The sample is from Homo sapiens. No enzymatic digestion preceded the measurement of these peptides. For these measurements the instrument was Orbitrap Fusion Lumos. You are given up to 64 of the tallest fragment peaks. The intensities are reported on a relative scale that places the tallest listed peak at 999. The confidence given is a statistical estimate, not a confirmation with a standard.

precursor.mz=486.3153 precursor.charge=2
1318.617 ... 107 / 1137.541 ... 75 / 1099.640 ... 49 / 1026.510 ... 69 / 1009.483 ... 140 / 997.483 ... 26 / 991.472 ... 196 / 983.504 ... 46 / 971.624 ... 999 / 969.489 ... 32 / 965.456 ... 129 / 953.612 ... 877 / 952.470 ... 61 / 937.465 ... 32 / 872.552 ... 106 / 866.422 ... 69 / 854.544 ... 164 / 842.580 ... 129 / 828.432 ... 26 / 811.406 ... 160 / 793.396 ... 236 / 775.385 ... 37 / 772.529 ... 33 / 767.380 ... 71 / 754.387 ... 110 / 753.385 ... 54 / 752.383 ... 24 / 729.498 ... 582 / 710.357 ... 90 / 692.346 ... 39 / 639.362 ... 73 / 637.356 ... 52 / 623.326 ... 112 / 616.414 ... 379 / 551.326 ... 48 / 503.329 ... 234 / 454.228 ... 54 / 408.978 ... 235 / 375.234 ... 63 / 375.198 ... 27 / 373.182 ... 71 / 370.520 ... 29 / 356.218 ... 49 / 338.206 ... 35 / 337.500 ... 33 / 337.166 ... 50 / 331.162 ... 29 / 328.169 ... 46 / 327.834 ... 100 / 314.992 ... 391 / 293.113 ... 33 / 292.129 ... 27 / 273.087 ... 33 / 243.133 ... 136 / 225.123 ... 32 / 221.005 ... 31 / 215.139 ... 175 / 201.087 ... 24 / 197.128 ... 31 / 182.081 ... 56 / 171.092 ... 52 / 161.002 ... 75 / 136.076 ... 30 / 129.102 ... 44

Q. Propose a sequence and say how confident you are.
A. ELLLKRTV
Posterior probability: 0.98

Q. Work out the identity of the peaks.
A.
m/z 215.139: a2
m/z 225.123: b2-H2O
m/z 243.133: b2
m/z 338.206: b3-H2O
m/z 356.218: b3
m/z 375.234: y3
m/z 503.329: y4
m/z 616.414: y5
m/z 729.498: y6
m/z 842.580: y7
m/z 854.544: b7
m/z 971.624: precursor

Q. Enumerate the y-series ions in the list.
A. y3, y4, y5, y6 and y7.

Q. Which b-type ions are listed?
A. b2, b3 and b7.